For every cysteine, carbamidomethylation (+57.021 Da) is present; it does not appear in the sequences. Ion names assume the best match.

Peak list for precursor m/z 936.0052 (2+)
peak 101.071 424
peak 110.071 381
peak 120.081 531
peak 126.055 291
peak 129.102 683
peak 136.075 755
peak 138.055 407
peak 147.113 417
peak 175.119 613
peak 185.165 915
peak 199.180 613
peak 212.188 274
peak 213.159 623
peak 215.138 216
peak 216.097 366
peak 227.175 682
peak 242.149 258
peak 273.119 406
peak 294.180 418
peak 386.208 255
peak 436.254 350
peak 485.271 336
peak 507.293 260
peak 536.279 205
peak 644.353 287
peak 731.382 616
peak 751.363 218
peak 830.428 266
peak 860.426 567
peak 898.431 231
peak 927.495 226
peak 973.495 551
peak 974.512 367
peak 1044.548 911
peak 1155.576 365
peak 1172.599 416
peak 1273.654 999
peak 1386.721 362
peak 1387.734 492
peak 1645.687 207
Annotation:
147.113 y1 +K
294.180 y2 +F
436.254 y4 +AA
507.293 y5 +A
644.353 y6 +H
731.382 y7 +S
860.426 y8 +E
973.495 y9 +L
1044.548 y10 +A
1172.599 y11 +Q
1273.654 y12 +T
1386.721 y13 +L
213.159 b2 +LV
485.271 b5 +GSQ
129.102 y1-H2O
1155.576 y11-NH3
185.165 a2
927.495 precursor-NH3²⁺
215.138 internal LT
216.097 internal SQ
242.149 internal QL
273.119 internal GSQ
101.071 imm. Q
110.071 imm. H
120.081 imm. F
1387.734 y13 iso1
Possible peptides:
- LVGSQLTQALESHAAAFK 0.99
Elemental formula: C83H135N23O26 | Theoretical neutral mass: 1869.9949 Da | Precursor error: +0.5 ppm | Matched intensity: 70% | Protein: Mannosyl-oligosaccharide glucosidase (Mogs, Q80UM7) | Residues: 349-366 | Species: Mus musculus

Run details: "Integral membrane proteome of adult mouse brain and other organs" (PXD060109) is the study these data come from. The sample under study is from Mus musculus. Sample conditions: genotype: wild type; material: intestine; extract: integral membrane fraction (carbonate-extracted); time: adult. Peptides were generated by digestion with trypsin.